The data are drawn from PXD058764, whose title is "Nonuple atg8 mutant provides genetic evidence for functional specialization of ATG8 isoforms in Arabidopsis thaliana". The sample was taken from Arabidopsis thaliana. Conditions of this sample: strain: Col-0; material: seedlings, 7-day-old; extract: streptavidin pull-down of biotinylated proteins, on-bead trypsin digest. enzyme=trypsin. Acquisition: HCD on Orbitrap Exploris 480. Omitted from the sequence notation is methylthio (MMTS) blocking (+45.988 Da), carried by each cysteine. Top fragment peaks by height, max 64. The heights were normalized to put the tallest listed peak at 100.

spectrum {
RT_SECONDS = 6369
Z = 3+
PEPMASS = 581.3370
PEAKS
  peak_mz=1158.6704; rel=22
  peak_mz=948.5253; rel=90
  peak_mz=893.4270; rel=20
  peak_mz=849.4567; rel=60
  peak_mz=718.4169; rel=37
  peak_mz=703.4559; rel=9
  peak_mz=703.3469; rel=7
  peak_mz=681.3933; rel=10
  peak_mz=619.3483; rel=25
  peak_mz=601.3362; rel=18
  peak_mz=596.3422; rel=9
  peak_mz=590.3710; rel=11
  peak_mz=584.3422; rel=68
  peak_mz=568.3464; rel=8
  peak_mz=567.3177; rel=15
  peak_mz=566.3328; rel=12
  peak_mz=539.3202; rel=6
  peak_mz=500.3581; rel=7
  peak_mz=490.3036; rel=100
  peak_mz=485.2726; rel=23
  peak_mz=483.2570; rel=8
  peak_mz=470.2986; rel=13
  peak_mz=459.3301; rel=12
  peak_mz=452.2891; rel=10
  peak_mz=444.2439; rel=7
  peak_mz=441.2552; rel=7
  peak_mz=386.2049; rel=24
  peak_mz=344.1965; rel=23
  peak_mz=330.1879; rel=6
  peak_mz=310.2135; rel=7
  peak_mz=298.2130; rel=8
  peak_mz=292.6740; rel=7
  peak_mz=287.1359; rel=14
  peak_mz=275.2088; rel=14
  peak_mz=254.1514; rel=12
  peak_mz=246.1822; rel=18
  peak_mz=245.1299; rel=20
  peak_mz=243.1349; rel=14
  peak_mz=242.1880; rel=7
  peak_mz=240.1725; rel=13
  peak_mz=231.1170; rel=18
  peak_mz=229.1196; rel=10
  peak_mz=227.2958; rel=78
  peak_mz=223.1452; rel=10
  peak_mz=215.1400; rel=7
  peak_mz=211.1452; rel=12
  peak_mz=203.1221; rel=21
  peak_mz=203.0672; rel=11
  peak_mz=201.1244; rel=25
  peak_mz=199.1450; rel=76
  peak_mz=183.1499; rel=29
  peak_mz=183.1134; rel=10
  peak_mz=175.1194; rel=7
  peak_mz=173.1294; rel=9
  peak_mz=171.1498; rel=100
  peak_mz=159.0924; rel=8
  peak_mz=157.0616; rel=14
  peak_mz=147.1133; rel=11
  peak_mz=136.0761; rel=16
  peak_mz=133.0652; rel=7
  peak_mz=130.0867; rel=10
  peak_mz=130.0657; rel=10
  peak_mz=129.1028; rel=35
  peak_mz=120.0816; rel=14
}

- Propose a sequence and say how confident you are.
  VVVTANPIVMVEPFVK
Match probability: 0.99

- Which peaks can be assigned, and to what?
  y4+ = 490.3036, a2+ = 171.1498, y8+ = 948.5253, b2+ = 199.1450, b6+ = 584.3422, y7+ = 849.4567, y6+ = 718.4169, y1-H2O+ = 129.1028, internal PI-CO = 183.1499, internal VT = 201.1244, y5+ = 619.3483, internal VTAN = 386.2049, internal PFV = 344.1965, y10+ = 1158.6704, internal VM-CO = 203.1221, internal PF = 245.1299, internal VM = 231.1170, y2+ = 246.1822, y5-H2O+ = 601.3362, b6-NH3+ = 567.3177, immonium F = 120.0816, internal TAN = 287.1359, b5+ = 470.2986, internal PI = 211.1452, b6-H2O+ = 566.3328, y1+ = 147.1133, internal VE = 229.1196, b5-H2O+ = 452.2891, y1-NH3+ = 130.0867, b7+ = 681.3933, internal VT-H2O = 183.1134, internal VT-CO = 173.1294, b3+ = 298.2130, internal PIVM = 441.2552, internal PIV = 310.2135, internal VMV = 330.1879

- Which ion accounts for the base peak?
  The ion y4+ gives the peak at m/z 490.3036; it corresponds to the last 4 residues (PFVK), charge 1+.

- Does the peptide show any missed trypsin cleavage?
  It has none.

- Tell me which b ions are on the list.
  b2, b3, b5, b6 and b7.